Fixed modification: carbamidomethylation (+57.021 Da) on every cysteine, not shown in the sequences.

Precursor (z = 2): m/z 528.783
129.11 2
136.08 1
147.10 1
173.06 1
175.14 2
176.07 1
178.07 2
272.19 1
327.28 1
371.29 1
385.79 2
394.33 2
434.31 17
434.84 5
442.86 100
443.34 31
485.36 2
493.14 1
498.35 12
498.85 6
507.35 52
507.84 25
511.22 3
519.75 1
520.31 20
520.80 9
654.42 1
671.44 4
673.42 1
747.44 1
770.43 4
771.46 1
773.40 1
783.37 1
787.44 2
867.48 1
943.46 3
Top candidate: [Carbamyl]-EPPYRVPR
Match probability: 0.90
Elemental formula: C47H73N15O13
Monoisotopic mass: 1055.5512 Da
Bonds covered: 3 of 7
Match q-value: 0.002
Protein: Matrin-3 (MATR3, P43243)
Protein positions: 168-175
Measured neutral mass: 1055.551 Da
Order taken from the database: P3-P7
Annotation: y1 +R (175.14), y6 (787.44), y7^2+ +P (442.86), y6-NH3 (770.43), y6-NH3 isotope (771.46)

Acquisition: organism=Homo sapiens. The proteins had been digested by trypsin. Spectra were acquired by HCD fragmentation; the instrument was Orbitrap Fusion Lumos. Low-resolution MS/MS; allow 0.5 m/z on fragment masses.